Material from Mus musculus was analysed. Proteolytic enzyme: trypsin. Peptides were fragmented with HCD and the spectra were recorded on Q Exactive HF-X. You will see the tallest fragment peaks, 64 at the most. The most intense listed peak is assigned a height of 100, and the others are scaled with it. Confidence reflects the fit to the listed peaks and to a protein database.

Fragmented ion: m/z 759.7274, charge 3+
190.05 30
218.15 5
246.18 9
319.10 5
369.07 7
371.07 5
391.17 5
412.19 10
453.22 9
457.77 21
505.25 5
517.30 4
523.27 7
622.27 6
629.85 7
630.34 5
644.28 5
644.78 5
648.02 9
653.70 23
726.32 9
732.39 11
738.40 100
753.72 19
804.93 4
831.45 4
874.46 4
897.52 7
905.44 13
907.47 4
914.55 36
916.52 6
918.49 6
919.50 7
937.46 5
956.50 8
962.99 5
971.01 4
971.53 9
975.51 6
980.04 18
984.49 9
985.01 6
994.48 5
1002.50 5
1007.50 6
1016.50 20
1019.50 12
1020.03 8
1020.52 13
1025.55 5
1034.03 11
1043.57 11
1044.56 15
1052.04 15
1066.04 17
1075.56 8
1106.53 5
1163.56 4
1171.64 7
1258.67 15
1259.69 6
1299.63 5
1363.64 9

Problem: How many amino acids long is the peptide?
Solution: The peptide has 22 residues.

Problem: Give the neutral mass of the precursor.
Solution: 2276.160 Da, calculated as (m/z − 1.00728) × 3.

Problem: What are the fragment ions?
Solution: y2 at 246.18, y9 at 914.55, y9 2+ at 457.77, y10 at 1043.57, y12 at 1171.64, y13 at 1258.67, y13 2+ at 629.85, y17 2+ at 804.93, y20 2+ at 980.04, y20 3+ at 653.70, y21 2+ at 1044.56, b1 at 190.05, b2 at 319.10, b6 at 726.32, b7 2+ at 412.19, b9 at 1019.50, b10 at 1106.53, b11 at 1163.56, b13 at 1363.64, b18 2+ at 937.46, b20 2+ at 1016.50, b21 2+ at 1066.04, y9-NH3 at 897.52, y18-NH3 2+ at 874.46, y20-NH3 2+ at 971.53, b13-CH4SO at 1299.63, b20-H2O 2+ at 1007.50, precursor-CH4SO 3+ at 738.40, precursor-H2O 3+ at 753.72

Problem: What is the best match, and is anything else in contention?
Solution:
* [Acetyl]-M[Oxidation]EPPRGPPVSGAEPSRAVGTVK, 99%